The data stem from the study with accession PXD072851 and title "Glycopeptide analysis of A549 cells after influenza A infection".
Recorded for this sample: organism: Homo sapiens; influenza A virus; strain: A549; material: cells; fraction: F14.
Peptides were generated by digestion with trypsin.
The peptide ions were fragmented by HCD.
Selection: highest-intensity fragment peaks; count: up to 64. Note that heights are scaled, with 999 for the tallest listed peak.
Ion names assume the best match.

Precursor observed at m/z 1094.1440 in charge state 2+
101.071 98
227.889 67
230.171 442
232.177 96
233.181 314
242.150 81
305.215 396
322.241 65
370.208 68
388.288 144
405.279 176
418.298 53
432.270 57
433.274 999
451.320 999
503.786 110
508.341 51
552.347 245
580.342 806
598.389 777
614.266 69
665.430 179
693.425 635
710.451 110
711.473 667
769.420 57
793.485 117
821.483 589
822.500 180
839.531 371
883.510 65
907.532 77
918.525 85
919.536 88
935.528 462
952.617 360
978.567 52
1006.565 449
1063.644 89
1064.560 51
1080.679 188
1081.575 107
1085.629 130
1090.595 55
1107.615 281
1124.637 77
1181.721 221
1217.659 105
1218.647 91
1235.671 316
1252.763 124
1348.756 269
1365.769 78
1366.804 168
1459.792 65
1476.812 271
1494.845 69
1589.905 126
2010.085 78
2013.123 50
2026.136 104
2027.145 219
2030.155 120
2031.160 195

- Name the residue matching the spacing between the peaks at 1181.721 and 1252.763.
  The gap equals 71.042 and corresponds to alanine (A), which has a residue mass of 71.037.

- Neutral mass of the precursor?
  The value is 2186.273 Da, the product of (m/z − 1.00728) and 2.

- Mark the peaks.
  451.320 is y1, 598.389 is y2, 711.473 is y3, 839.531 is y4, 952.617 is y5, 1080.679 is y6, 1181.721 is y7, 1252.763 is y8, 1366.804 is y9, 433.274 is b1, 580.342 is b2, 693.425 is b3, 821.483 is b4, 935.528 is b5, 1006.565 is b6, 1107.615 is b7, 1235.671 is b8, 1348.756 is b9, 1476.812 is b10, 1589.905 is b11, 822.500 is y4-NH3, 1063.644 is y6-NH3, 1090.595 is b7-NH3, 1217.659 is b8-H2O, 1218.647 is b8-NH3, 1459.792 is b10-NH3, 405.279 is a1, 552.347 is a2, 665.430 is a3, 793.485 is a4, 907.532 is a5, 978.567 is a6, 1085.629 is precursor-NH3 2+, 242.150 is int(LQ), 370.208 is int(QLQ), 101.071 is imm Q, 305.215 is intact tag

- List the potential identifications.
  1. [TMTpro]-QFLQNATQLQLFK[TMTpro], firm, 99%

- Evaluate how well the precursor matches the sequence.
  The calculated value is m/z 1094.1427, and the resulting error is +1.2 ppm.

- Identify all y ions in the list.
  y1, y2, y3, y4, y5, y6, y7, y8 and y9.